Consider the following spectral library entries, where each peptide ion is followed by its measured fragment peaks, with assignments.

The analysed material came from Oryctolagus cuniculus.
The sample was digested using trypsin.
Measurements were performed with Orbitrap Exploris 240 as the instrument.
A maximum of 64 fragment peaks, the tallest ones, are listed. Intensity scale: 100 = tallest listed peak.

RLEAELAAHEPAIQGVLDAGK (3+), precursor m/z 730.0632
110.071;100.00 immonium H
854.473;93.12 b(8)
1068.606;48.46 y(11)
560.791;44.60 b(10)++
496.270;30.79 b(9)++
783.436;21.95 b(7)
826.478;21.33 a(8)
1120.576;20.36 b(10)
120.081;19.07
129.102;17.04 y(1)-H2O
275.172;16.82 y(3)
794.427;16.66 b(15)++ iso1
644.836;16.44 b(12)++
659.373;16.05 y(7)
185.165;14.15 int. VL-CO
482.272;13.89
204.134;13.66 y(2)
712.400;13.45 b(6)
169.097;11.13 int. PA
793.919;10.97 b(15)++
390.199;10.66 y(4)
503.283;10.58 y(5)
609.320;10.58 b(11)++
147.113;10.13 y(1)
1197.642;10.07 y(12)
599.318;9.96 b(5)
991.537;9.78 b(9)
726.427;9.66
701.379;9.34 b(13)++
267.110;8.79 int. HE
787.434;8.47 y(8)
770.406;8.45 y(8)-NH3
900.509;8.17 y(9)
546.794;7.34
797.464;7.18
534.806;7.07 y(11)++
566.333;6.46 int. PAIQGV
1092.579;6.45 a(10)
213.160;5.98 int. VL
1196.641;5.57
971.552;5.55 y(10)
392.222;5.35 b(7)++
130.087;5.32 y(1)-NH3
765.404;5.12 b(14)++
141.103;5.06 int. PA-CO
267.149;5.01
410.239;4.98 int. PAIQ
175.119;4.97
755.451;4.90
963.549;4.72
282.181;4.63 int. PAI
713.393;4.51
843.449;4.12 b(16)++
687.385;4.01
467.262;3.94 int. PAIQG
159.092;3.58
285.157;3.49 int. QGV
272.175;3.41
865.476;3.38
538.333;3.36
215.139;3.32 int. LE-CO
136.076;3.31
769.419;3.31 y(8)-H2O
243.135;3.27 int. LE
Confidence: confident

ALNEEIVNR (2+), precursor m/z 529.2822
136.076;100.00
157.134;72.12 a(2)
662.322;62.79
129.102;60.69
504.250;57.18
415.735;56.84
873.443;56.25 y(7)
175.119;56.20 y(1)
110.071;49.32
229.155;49.32
830.466;47.07
147.113;44.04
120.081;41.53
630.358;38.31 y(5)
130.086;34.38
759.397;32.64 y(6)
199.108;31.25
235.144;30.00
604.368;28.15
501.317;27.95 y(4)
733.412;26.39
199.181;26.00
575.290;25.17
856.418;24.40 y(7)-NH3
813.353;23.40
388.232;22.99 y(3)
684.312;22.30
185.129;22.06 b(2)
373.206;19.96
266.125;19.64
227.102;19.32
613.266;18.82
484.231;18.74
212.103;18.71
775.411;17.75
131.081;16.32
244.093;16.15
159.076;16.10
141.066;15.76
258.144;13.48
158.092;13.31 y(1)-NH3
234.144;12.02
171.113;11.82
173.128;11.42
456.245;11.38 int. EIVN
201.124;10.88
112.087;10.87 immonium R-NH3
795.367;10.72
143.118;10.03
289.162;9.95 y(2)
141.102;9.81
226.082;9.72
300.156;9.70
615.277;9.67
167.080;9.41
201.086;9.38
276.155;9.35
200.103;9.24
215.139;9.24
272.134;8.73 y(2)-NH3
262.146;8.69
337.156;8.67
155.079;8.57
173.092;8.31
Confidence: probable